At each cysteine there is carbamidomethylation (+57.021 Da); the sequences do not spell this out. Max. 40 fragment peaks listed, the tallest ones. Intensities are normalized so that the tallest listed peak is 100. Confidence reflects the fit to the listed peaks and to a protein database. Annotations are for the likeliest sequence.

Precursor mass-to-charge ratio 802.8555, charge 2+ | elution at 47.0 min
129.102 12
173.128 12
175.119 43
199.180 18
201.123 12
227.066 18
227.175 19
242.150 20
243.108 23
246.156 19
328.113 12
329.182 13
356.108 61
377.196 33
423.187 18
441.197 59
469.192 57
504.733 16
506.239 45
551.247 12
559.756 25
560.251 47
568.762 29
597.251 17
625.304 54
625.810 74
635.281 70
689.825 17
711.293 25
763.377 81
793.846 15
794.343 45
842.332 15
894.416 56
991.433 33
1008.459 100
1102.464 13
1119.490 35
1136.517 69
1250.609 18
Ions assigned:
m/z 175.12: y1 +R
m/z 246.16: y2 +A
m/z 377.20: y3 +M
m/z 506.24: y4 +E
m/z 635.28: y5 +E
m/z 763.38: y6 +K
m/z 894.42: y7 +M
m/z 1008.46: y8 +N
m/z 504.73: y8(2+)
m/z 1136.52: y9 +Q
m/z 568.76: y9(2+)
m/z 625.30: y10(2+) +I
m/z 689.83: y11(2+) +E
m/z 227.07: b2 +[Gln->pyro-Glu]-QD
m/z 356.11: b3 +E
m/z 469.19: b4 +I
m/z 597.25: b5 +Q
m/z 711.29: b6 +N
m/z 842.33: b7 +M
m/z 991.43: y8-NH3
m/z 1119.49: y9-NH3
m/z 559.76: y9-H2O(2+)
m/z 560.25: y9-NH3(2+)
m/z 328.11: a3
m/z 441.20: a4
m/z 793.85: precursor-H2O(2+)
m/z 794.34: precursor-NH3(2+)
m/z 242.15: int. IQ
m/z 243.11: int. QN
m/z 625.81: y10(2+)+i
Likeliest peptide: [Gln->pyro-Glu]-QDEIQNMKEEMAR
Est. probability: 0.99
Chemical formula: C64H105N19O25S2
Calculated mass: 1603.6970 Da
Precursor error: -0.4 ppm
Matched intensity: 89%
Bonds covered: 11 of 12
Protein: Vimentin (VIM, P08670)
Position in protein: 366-378
Taxon: Homo sapiens
Residues whose order the peaks leave open: Q1-D2

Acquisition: Sample source (organism): Homo sapiens. Tandem mass spectra were obtained by HCD.